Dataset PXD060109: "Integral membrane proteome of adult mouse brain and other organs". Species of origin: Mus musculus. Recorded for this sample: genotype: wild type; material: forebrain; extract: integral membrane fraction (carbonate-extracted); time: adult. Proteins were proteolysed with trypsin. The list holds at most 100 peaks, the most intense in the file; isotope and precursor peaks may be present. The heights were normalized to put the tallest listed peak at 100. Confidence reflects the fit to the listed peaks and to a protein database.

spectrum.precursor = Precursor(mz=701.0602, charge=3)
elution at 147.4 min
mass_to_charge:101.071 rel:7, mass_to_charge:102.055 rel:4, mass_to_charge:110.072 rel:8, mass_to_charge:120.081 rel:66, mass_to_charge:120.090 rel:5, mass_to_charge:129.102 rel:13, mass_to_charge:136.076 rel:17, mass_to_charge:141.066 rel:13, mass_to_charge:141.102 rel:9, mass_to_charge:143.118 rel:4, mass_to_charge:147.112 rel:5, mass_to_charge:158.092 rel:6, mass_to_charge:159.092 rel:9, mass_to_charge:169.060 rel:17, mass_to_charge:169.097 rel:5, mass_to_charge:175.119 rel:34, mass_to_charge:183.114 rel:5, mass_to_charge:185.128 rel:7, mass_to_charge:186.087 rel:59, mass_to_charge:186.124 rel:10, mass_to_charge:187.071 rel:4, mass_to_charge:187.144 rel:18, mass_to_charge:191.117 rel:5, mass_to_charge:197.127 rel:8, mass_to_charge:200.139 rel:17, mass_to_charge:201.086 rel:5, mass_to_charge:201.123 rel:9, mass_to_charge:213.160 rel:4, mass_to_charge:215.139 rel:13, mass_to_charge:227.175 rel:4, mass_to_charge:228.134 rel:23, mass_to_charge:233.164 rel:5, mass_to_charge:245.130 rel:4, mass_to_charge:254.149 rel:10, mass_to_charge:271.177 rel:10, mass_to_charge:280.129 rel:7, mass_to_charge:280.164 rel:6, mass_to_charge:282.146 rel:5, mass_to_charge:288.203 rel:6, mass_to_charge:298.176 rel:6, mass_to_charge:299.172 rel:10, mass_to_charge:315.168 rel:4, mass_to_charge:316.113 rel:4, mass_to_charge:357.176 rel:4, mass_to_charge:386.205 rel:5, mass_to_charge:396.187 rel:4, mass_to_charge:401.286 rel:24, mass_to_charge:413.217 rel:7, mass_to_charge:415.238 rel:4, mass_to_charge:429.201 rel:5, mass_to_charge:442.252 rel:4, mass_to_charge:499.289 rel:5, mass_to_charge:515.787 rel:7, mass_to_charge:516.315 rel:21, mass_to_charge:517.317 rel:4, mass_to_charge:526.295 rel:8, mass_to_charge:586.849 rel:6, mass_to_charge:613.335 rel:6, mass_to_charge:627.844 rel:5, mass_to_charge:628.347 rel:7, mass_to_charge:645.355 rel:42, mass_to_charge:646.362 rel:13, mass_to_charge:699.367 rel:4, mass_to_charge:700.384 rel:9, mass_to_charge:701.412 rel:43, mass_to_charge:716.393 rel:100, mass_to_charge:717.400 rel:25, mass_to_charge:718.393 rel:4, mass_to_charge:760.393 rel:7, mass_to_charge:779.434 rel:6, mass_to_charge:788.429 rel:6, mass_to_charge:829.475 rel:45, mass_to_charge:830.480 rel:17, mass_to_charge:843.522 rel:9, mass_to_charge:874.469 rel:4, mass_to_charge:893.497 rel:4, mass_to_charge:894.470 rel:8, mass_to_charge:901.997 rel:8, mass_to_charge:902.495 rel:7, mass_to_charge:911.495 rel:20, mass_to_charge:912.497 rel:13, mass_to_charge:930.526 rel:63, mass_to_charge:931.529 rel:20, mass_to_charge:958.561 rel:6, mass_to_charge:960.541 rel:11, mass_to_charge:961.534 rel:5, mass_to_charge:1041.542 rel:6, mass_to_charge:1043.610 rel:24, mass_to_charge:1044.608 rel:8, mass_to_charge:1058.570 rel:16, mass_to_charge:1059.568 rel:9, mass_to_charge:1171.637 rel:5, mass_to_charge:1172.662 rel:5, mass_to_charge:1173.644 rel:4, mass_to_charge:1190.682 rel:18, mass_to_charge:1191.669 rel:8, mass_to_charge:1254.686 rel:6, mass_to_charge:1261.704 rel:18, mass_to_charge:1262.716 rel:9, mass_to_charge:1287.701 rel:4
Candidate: ANINIEK[Carbamidomethyl]AFLTLAEDILR, probability 0.40; else ANINIE[Carbamidomethyl]KAFLTLAEDILR, probability 0.35
These differ only in where the modification sits.
Measured neutral mass: 2100.159 Da
Peak assignments for the first candidate:
175.119	y1
288.203	y2
401.286	y3
516.315	y4
645.355	y5
716.393	y6
829.475	y7
415.238	y7++
930.526	y8
1043.610	y9
1190.682	y10
1261.704	y11
788.429	y13++
901.997	y15++
958.561	y16++
186.087	b2
299.172	b3
413.217	b4
526.295	b5
911.495	b8
1058.570	b9
1171.637	b10
499.289	y4-NH3
699.367	y6-NH3
1172.662	y10-H2O
1173.644	y10-NH3
586.849	y10-H2O++
779.434	y13-H2O++
169.060	b2-NH3
282.146	b3-NH3
396.187	b4-NH3
893.497	b8-H2O
894.470	b8-NH3
1041.542	b9-NH3
1254.686	b11-H2O
627.844	b11-H2O++
628.347	b11-NH3++
158.092	a2
271.177	a3
185.128	int. LA
187.144	int. LT-CO
197.127	int. LT-H2O
200.139	int. NI-CO
201.086	int. AE
215.139	int. LT
227.175	int. IL
228.134	int. NI
315.168	int. EK[Carbamidomethyl]
316.113	int. AED
357.176	int. NIE
386.205	int. EK[Carbamidomethyl]A
429.201	int. LAED
517.317	int. K[Carbamidomethyl]AFL
102.055	imm(E)
120.081	imm(F)
646.362	y5 isotope
717.400	y6 isotope
830.480	y7 isotope
902.495	y15++ isotope
912.497	b8 isotope
931.529	y8 isotope
1044.608	y9 isotope
1059.568	b9 isotope
1262.716	y11 isotope